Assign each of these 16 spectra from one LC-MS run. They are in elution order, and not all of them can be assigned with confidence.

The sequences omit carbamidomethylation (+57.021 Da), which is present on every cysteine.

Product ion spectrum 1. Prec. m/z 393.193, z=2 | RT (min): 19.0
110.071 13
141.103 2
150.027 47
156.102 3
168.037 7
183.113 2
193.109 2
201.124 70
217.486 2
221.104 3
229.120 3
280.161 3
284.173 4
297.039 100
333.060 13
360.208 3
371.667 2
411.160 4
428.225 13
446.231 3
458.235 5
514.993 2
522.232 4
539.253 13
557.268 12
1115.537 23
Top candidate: DIEGSHK
Match confidence: tentative
Alternatives: none
Measured neutral mass: 784.371 Da
Peak annotations:
201.12	a2
539.25	y5-H2O
110.07	H immonium
428.23	y4
557.27	y5
284.17	y2
411.16	int EGSH
229.12	b2

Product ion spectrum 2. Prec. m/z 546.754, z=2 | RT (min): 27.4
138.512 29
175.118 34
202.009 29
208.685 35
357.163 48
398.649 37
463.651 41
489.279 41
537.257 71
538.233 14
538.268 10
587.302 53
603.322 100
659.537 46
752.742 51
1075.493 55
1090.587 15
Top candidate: unidentified
Measured neutral mass: 1091.493 Da

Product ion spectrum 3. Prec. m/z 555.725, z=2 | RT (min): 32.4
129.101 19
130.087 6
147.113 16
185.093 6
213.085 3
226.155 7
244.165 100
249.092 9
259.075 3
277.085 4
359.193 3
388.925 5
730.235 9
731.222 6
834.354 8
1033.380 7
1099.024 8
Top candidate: M[Oxidation]ESCDLDPK
Match confidence: good
Alternatives: none
Explained intensity: 78%
Measured neutral mass: 1109.435 Da
Peak annotations:
244.17	y2
129.10	y1-H2O
147.11	y1
249.09	a2
226.16	y2-H2O
130.09	y1-NH3
277.09	b2
213.09	b2-CH4SO
359.19	y3
259.08	b2-H2O

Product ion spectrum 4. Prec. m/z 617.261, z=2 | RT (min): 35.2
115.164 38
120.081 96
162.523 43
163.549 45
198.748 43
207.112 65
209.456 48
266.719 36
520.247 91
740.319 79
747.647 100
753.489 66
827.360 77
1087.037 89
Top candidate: not identified
Measured neutral mass: 1232.507 Da

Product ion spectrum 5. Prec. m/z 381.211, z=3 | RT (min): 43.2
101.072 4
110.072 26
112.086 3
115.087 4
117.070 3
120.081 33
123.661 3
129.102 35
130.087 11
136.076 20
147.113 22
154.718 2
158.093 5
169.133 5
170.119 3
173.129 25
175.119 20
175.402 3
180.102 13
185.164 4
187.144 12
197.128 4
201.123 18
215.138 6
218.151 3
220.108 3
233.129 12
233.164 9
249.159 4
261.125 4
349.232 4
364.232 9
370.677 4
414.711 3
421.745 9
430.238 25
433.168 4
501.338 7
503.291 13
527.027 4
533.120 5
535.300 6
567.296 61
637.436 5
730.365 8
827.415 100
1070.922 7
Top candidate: unassigned
Measured neutral mass: 1140.611 Da

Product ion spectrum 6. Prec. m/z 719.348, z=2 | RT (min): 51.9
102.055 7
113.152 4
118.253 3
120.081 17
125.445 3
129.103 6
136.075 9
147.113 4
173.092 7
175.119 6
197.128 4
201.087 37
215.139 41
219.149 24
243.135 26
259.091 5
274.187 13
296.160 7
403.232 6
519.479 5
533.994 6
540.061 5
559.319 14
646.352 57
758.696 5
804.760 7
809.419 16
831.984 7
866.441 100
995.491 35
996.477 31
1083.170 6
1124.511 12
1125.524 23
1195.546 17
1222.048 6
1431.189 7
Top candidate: unknown
Measured neutral mass: 1436.681 Da

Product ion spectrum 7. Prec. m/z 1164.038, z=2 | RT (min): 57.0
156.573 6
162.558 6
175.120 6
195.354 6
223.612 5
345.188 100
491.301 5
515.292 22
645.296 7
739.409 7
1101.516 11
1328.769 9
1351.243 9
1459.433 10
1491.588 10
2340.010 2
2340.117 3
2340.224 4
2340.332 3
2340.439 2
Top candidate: no reliable match
Measured neutral mass: 2326.061 Da

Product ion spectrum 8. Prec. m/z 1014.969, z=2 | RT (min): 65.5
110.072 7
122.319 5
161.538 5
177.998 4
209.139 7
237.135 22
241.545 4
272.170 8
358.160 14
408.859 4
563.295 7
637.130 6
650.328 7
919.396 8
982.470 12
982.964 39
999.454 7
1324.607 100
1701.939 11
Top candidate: LEDVTM[Oxidation]PTFDDVSYQPR
Match confidence: good
Alternatives: none
Explained intensity: 63%
Measured neutral mass: 2027.923 Da
Peak annotations:
1324.61	y11
982.96	parent-CH4SO++
358.16	b3
272.17	y2
563.30	y4
650.33	y5

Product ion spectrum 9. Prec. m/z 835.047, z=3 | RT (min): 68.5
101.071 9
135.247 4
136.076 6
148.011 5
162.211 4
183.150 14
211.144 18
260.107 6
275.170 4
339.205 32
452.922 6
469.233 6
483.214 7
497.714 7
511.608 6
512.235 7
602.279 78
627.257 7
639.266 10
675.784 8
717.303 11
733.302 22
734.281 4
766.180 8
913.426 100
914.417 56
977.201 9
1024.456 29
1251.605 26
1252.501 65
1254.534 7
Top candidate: M[Oxidation]EATHFPYMQPLQPVDPDDQK
Match confidence: good
Alternatives: none
Explained intensity: 68%
Protein: Dynein, axonemal, heavy chain 3, isoform D (Dnah3, Q9VZ77)
Measured neutral mass: 2502.119 Da
Peak annotations:
913.43	y8
602.28	y5
1252.50	b10
1024.46	y9-NH3
1251.61	y11
733.30	b6
211.14	int PL
183.15	int PL-CO
717.30	y6
101.07	Q immonium
512.24	y9-H2O++
136.08	Y immonium
260.11	int MQ
275.17	y2

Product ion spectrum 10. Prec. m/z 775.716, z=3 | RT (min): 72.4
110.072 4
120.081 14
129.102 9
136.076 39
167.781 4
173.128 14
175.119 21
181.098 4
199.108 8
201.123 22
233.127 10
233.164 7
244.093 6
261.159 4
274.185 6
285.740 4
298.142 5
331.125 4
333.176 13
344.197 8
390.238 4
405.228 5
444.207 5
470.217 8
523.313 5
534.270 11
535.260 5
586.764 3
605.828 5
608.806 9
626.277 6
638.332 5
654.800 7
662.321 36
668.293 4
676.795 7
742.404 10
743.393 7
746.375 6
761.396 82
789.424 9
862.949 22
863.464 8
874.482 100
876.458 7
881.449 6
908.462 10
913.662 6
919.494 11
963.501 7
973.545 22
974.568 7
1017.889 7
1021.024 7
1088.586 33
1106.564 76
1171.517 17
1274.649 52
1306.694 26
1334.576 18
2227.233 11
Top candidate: YPTLYHQSM[Oxidation]NTVLVQEMVR
Match confidence: firm
Alternatives: none
Explained intensity: 47%
Protein: Dynein axonemal heavy chain 7 (Dhc36C, A0A6H2EJG3)
Measured neutral mass: 2324.126 Da
Peak annotations:
874.48	y7
761.40	y6
136.08	Y immonium
662.32	y5
973.55	y8
201.12	int TV
175.12	y1
1334.58	b11-H2O
173.13	int TV-CO
534.27	y4
233.13	a2
199.11	int PT
676.80	b11++
743.39	y6-H2O
626.28	b10++
274.19	y2
405.23	y3
668.29	b11-NH3++
110.07	H immonium
181.10	int PT-H2O

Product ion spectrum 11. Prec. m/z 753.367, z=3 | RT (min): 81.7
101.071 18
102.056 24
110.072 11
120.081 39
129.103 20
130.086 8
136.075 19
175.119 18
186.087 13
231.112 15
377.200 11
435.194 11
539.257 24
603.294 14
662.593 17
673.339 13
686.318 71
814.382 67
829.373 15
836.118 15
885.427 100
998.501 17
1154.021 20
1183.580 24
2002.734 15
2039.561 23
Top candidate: EFENSLAGVQGQLAQFSNYR
Match confidence: good
Alternatives: none
Explained intensity: 69%
Protein: Spectrin beta chain (beta-Spec, Q00963)
Measured neutral mass: 2257.079 Da
Peak annotations:
885.43	y7
686.32	y5
814.38	y6
120.08	F immonium
539.26	y4
1183.58	y10
102.06	a1
136.08	Y immonium
101.07	Q immonium
175.12	y1
998.50	y8
186.09	int QG
435.19	y3-NH3

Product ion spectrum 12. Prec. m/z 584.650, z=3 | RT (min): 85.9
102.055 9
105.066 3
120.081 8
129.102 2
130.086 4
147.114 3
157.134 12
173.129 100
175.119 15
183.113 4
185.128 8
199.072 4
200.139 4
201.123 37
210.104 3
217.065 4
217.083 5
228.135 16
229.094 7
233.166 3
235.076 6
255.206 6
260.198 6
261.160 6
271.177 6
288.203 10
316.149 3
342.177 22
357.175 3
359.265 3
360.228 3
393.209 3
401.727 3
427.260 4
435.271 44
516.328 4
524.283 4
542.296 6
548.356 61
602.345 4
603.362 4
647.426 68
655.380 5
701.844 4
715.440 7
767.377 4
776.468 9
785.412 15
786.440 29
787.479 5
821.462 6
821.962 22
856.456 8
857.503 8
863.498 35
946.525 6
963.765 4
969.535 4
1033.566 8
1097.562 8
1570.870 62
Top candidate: SIINNLSM[Oxidation]SEVIFLR
Match confidence: firm
Alternatives: none
Explained intensity: 67%
Protein: Dynein-1, subspecies f (Dhc98D, Q9VAV5)
Measured neutral mass: 1750.928 Da
Peak annotations:
173.13	a2
647.43	y5
548.36	y4
435.27	y3
201.12	b2
863.50	y7
342.18	int INN
228.14	int IN
175.12	y1
288.20	y2
776.47	y6
102.06	E immonium
120.08	F immonium
1097.56	y9
1033.57	y9-CH4SO
229.09	int NN
235.08	int SM[Oxidation]
261.16	int IF
271.18	y2-NH3
542.30	b5
217.08	int SE
655.38	b6
183.11	b2-H2O
199.07	int SE-H2O
217.07	int SM[Oxidation]-H2O
524.28	b5-H2O
200.14	int IN-CO
316.15	int SEV
233.17	int IF-CO
360.23	int VIF

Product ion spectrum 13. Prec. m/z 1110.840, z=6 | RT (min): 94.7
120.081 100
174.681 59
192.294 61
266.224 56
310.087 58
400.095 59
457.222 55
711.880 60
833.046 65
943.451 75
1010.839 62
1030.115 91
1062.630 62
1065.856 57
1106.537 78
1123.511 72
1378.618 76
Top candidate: none found
Measured neutral mass: 6658.996 Da

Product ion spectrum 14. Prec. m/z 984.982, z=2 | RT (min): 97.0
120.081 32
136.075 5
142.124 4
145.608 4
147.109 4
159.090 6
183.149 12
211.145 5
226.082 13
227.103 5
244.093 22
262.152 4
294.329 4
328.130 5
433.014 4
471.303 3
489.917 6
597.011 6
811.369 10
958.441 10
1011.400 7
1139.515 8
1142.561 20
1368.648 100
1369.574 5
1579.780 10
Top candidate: ENFPLPEAIFSFWESR
Match confidence: good
Alternatives: none
Explained intensity: 77%
Protein: Male fertility factor kl5 (kl-5, Q5LJN5)
Measured neutral mass: 1967.949 Da
Peak annotations:
1368.65	y11
120.08	F immonium
244.09	b2
1142.56	y9
226.08	b2-H2O
183.15	int PL-CO
958.44	y7
811.37	y6
159.09	W immonium
227.10	int PE
211.15	int PL
262.15	y2

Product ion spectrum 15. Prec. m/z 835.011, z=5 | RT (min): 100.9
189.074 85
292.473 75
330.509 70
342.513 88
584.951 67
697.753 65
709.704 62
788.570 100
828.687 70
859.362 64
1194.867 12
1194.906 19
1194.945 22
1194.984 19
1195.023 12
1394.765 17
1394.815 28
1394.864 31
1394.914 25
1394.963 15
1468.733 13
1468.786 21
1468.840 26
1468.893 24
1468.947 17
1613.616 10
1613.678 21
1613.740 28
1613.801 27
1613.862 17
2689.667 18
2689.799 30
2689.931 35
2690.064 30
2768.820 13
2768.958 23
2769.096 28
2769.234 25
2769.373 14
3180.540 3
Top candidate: no confident match
Measured neutral mass: 4170.019 Da

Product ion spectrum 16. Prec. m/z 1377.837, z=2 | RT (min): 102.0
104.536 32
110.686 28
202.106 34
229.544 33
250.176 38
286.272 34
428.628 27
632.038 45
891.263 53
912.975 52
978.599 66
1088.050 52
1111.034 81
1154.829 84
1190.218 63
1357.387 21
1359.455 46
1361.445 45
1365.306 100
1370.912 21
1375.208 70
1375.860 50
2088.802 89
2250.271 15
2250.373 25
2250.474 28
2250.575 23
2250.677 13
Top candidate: unassigned
Measured neutral mass: 2753.659 Da

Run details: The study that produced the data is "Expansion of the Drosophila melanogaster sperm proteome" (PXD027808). The sample is from Drosophila melanogaster. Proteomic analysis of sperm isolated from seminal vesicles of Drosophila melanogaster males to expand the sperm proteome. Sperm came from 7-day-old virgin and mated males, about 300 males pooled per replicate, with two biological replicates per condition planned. The sample: strain: w1118; material: sperm from seminal vesicles; time: 7 days old; medium: cornmeal medium. Enzyme: trypsin. Instrument = Q Exactive.